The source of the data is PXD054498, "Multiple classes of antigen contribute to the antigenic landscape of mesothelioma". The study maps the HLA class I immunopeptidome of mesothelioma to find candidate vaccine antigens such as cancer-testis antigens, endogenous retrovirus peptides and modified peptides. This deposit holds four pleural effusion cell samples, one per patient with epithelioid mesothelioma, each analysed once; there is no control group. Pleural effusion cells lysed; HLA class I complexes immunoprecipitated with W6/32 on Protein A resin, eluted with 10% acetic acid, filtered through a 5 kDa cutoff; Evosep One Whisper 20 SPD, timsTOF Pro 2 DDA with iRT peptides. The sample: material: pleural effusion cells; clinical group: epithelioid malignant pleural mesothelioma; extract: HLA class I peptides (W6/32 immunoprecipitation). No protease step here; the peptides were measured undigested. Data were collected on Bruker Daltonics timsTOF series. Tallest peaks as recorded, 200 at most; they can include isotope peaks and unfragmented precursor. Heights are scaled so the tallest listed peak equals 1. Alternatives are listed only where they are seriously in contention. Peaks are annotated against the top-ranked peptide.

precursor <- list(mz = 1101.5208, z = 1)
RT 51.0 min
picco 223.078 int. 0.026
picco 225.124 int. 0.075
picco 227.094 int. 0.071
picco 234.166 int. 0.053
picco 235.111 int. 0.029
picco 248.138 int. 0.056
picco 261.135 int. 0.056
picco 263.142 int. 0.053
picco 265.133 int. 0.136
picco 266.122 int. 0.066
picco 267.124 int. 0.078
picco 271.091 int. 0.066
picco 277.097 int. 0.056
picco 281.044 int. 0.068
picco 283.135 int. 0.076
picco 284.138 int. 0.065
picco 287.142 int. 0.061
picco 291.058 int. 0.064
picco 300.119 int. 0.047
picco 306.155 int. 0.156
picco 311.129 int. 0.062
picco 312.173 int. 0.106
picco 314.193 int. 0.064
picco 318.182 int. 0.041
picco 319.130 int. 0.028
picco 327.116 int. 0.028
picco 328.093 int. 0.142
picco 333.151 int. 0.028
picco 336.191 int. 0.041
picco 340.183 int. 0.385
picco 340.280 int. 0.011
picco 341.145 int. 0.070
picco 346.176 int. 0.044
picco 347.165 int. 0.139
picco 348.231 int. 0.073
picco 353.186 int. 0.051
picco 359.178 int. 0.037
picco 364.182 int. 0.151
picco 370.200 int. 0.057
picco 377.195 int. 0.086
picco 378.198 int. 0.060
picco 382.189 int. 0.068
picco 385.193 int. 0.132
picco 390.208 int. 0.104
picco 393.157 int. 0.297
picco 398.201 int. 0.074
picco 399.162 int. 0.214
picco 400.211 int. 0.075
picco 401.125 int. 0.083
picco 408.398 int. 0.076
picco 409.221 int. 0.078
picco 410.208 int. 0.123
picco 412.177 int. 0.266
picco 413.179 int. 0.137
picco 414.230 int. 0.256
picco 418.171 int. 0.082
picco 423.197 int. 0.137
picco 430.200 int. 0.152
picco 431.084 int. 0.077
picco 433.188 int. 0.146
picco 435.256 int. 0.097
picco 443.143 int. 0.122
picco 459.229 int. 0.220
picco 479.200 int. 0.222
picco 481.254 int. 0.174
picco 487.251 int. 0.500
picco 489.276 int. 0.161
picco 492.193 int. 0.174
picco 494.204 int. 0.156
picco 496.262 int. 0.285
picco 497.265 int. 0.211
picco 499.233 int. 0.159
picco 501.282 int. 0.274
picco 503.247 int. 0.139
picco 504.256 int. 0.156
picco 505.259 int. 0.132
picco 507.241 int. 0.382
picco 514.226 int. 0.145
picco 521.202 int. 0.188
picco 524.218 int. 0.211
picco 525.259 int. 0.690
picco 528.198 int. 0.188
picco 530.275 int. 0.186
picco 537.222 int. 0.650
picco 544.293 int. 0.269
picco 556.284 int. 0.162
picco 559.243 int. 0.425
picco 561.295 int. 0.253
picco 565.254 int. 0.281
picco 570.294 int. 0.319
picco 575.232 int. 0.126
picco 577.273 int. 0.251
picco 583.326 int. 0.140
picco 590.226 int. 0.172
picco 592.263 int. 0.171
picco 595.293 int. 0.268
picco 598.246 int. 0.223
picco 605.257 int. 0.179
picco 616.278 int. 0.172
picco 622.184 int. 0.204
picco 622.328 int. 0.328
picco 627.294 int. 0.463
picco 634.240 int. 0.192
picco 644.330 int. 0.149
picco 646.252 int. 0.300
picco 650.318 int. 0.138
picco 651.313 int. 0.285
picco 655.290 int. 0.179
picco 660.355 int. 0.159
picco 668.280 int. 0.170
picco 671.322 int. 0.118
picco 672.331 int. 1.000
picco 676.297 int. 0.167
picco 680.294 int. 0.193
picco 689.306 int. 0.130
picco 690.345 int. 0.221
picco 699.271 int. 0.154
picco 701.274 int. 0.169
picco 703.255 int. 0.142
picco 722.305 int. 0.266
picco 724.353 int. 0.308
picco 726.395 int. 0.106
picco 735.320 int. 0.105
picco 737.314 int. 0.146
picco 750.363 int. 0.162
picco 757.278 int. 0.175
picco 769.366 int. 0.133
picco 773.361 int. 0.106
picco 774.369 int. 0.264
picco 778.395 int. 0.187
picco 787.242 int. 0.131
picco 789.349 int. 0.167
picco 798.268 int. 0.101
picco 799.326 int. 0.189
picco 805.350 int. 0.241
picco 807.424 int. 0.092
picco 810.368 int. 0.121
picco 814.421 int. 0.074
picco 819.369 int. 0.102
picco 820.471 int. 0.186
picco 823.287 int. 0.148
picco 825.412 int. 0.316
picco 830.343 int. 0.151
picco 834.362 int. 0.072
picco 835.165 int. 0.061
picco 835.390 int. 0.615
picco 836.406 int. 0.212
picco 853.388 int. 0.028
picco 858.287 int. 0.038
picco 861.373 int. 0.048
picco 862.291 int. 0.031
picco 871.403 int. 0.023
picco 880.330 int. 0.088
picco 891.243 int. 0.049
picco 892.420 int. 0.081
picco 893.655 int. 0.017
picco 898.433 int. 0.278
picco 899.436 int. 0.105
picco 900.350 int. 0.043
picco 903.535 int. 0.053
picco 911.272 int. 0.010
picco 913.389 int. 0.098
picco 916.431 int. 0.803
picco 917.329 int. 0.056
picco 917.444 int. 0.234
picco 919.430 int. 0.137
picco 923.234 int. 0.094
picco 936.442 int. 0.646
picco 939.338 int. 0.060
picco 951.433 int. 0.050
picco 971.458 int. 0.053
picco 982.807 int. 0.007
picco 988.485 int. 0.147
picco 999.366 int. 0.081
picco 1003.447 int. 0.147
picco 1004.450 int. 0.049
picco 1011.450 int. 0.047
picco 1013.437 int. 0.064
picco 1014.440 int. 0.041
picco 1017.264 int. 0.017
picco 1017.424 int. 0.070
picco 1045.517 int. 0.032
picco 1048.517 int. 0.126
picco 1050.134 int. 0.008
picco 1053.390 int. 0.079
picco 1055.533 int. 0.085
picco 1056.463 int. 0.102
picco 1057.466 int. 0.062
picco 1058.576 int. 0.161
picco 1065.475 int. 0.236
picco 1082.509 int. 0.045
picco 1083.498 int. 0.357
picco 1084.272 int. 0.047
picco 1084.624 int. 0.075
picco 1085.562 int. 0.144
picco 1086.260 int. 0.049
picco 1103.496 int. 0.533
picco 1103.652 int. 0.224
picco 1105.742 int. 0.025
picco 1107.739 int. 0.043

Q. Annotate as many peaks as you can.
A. 267.124 [y2 +TF]; 430.200 [y3 +Y]; 577.273 [y4 +F]; 690.345 [y5 +I]; 819.369 [y6 +E]; 916.431 [y7 +P]; 283.135 [b3 +GQP]; 412.177 [b4 +E]; 525.259 [b5 +I]; 672.331 [b6 +F]; 835.390 [b7 +Y]; 936.442 [b8 +T]; 559.243 [y4-H2O]; 898.433 [y7-H2O]; 507.241 [b5-H2O]; 655.290 [b6-NH3]; 919.430 [b8-NH3]; 497.265 [a5]; 644.330 [a6]; 1083.498 [p-H2O]; 340.183 [internal-PEI]; 487.251 [internal-PEIF]; 650.318 [internal-PEIFY]; 413.179 [b4 M+1]; 836.406 [b7 M+1]; 899.436 [y7-H2O M+1]; 917.444 [y7 M+1]

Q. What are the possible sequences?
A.
1. GQPEIFYTF, firm

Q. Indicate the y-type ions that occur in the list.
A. y2, y3, y4, y5, y6 and y7.

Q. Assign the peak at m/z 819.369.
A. It is y6 at m/z 819.369: the last 6 residues (EIFYTF), charge 1+.